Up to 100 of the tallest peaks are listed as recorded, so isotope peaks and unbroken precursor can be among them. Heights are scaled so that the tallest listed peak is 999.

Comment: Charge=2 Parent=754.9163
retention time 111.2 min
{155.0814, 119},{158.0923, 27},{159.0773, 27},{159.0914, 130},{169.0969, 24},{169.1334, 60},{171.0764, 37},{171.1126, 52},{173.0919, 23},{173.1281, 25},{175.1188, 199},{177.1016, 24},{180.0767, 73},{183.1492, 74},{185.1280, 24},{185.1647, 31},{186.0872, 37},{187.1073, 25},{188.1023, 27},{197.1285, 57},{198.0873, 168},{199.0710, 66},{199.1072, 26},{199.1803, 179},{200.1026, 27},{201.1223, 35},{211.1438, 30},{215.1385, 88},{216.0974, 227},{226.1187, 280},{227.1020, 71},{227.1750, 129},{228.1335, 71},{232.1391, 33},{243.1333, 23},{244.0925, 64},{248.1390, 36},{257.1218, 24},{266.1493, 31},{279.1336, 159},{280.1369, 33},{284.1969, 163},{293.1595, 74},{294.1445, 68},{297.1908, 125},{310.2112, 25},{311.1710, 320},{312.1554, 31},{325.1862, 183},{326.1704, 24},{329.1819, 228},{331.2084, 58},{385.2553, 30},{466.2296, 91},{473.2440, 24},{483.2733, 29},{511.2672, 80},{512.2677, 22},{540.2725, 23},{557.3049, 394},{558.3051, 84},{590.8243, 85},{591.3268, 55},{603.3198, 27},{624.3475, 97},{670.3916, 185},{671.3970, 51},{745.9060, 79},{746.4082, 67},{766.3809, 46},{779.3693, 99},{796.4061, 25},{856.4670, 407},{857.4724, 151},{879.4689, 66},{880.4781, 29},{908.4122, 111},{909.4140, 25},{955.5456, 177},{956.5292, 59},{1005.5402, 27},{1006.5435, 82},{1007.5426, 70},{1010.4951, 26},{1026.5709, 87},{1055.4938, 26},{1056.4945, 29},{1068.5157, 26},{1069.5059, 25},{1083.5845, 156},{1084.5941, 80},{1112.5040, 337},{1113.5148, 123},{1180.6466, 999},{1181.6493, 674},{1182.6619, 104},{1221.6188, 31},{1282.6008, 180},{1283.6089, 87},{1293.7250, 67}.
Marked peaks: y1 (175.1188); y2 (232.1391); y3 (331.2084); y5 (557.3049); y6 (670.3916); y7 (856.4670); y8 (955.5456); y9 (1026.5709); y10 (1083.5845); y11 (1180.6466); y11^2 (590.8243); y12 (1293.7250); b2 (216.0974); b3 (329.1819); y1-NH3 (158.0923); y5-NH3 (540.2725); b2-H2O (198.0873); b2-NH3 (199.0710); b3-H2O (311.1710); b3-NH3 (312.1554); b5-NH3 (466.2296); a2 (188.1023); precursor-H2O^2 (745.9060); internal PG (155.0814); internal AV (171.1126); internal SL-CO (173.1281); internal LP-CO (183.1492); internal PE-CO (199.1072); internal SL (201.1223); internal LP (211.1438); internal PGA (226.1187); internal PE (227.1020); internal GAV (228.1335); internal PGAV (325.1862); internal PEV (326.1704); internal PGAVW (511.2672); internal PGAVWL (624.3475); immonium W (159.0914); internal PGAVW iso1 (512.2677); y5 iso1 (558.3051); y11^2 iso1 (591.3268); y6 iso1 (671.3970); precursor-H2O^2 iso1 (746.4082); y7 iso1 (857.4724); y10 iso1 (1084.5941); y11 iso1 (1181.6493); y11 iso2 (1182.6619)
Peptide candidates:
- QSLPGAVWLPEVGR (near certain, 99%)
Modifications: none | Elemental formula: C69H109N19O19 | Calculated monoisotopic mass: 1507.8147 Da | Mass error: +2.2 ppm | Share of listed intensity explained: 67% | Bonds covered: 11 of 13 | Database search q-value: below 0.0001 | Protein's organism: Ruegeria pomeroyi | Measured neutral mass: 1507.818 Da | Stretches of unproven order: Q1-S2, P10-E11

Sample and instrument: Species listed for the study: Alteromonas macleodii and Ruegeria pomeroyi DSS-3. Sample conditions: strain: DSS-3; material: cells; medium: acetate. The protease used was trypsin. Which instrument? Orbitrap Fusion.